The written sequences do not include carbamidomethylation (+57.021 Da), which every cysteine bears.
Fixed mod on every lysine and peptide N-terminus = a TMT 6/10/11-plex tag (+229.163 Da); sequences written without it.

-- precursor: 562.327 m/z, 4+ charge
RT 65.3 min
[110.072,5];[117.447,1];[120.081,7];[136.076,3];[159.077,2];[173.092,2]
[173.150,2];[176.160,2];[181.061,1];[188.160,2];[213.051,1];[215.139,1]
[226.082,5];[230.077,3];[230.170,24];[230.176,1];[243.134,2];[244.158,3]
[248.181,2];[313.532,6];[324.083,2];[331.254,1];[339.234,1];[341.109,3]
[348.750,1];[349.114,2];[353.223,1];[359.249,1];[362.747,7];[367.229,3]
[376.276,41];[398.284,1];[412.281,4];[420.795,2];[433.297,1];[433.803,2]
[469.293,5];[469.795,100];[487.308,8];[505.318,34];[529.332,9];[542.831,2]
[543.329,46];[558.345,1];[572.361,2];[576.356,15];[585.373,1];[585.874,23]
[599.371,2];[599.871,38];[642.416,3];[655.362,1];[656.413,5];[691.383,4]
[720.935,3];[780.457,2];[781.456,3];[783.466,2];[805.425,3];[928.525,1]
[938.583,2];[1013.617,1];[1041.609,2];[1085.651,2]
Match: HKVDFLIENDAEK as its M+1 isotope, probability 0.99
Molecular formula: C93[13C]12H168N21[15N]3O29
Monoisotopic mass: 2244.2723 Da
Backbone bonds with an ion: 12 of 12
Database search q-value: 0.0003
Protein match: Harmonin (USH1C, Q9Y6N9)
Observed mass: 2245.279 Da (M+1 peak)
Peaks accounted for:
- y1 +K, 376.276
- y2 +E, 505.318
- y3 +A, 576.356
- y4 +D, 691.383
- y5 +N, 805.425
- b1 +H, 367.229
- b2 2+ +K, 362.747
- b3 2+ +V, 412.281
- b4 +D, 938.583
- b4 2+, 469.795
- b4 3+, 313.532
- b5 +F, 1085.651
- b5 2+, 543.329
- b6 2+ +L, 599.871
- b7 2+ +I, 656.413
- b8 2+ +E, 720.935
- y1-NH3, 359.249
- y2-H2O, 487.308
- y2-H2O 2+, 244.158
- y3-H2O, 558.345
- a1, 339.234
- int IE-CO, 215.139
- int ND, 230.077
- int IE, 243.134
- int KVD, 572.361
- imm H, 110.072
- imm F, 120.081
- cleaved tag, 230.170

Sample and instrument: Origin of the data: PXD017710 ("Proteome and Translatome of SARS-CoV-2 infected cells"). Species sampled: Homo sapiens. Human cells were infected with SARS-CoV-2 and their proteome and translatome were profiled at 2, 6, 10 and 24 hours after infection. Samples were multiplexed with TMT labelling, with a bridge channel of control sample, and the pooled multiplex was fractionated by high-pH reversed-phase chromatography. The sample: run type: fraction series; material: cells; fraction: 4. Proteins were proteolysed with trypsin. Tandem mass spectra were obtained on Q Exactive HF by means of HCD fragmentation.